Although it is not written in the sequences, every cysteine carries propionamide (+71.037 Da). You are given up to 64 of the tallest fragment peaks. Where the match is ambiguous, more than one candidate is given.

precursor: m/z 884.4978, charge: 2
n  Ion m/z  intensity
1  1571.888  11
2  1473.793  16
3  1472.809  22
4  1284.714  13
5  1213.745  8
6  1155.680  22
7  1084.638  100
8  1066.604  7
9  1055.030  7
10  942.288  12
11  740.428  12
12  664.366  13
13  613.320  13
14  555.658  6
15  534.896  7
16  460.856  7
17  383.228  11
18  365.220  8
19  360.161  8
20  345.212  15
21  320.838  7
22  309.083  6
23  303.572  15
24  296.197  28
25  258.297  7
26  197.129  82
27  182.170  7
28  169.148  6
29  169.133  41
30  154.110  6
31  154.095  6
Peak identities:
345.212 → y3 +PTK
664.366 → y6 +FAT
1084.638 → y10
1155.680 → y11 +A
1284.714 → y12 +E
1472.809 → y14 +ST
1571.888 → y15 +V
197.129 → b2 +PV
296.197 → b3 +V
383.228 → b4 +S
613.320 → b6 +TE
365.220 → b4-H2O
169.133 → a2
Possible sequences:
#1 PVVSTEAPPIIFATPTK: 99%
Modifications: none | Formula: C83H134N18O24 | Matched intensity: 72% | Bonds covered: 8 of 16 | Protein's organism: Bos taurus

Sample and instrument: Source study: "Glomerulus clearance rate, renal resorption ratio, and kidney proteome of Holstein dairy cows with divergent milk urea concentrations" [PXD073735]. Species: Bos taurus. Experimental condition: strain: German Holstein; material: kidney cortex and medulla; medium: total mixed ration, 15% crude protein. The protein sample was treated with trypsin for digestion. Acquisition instrument: Q Exactive HF.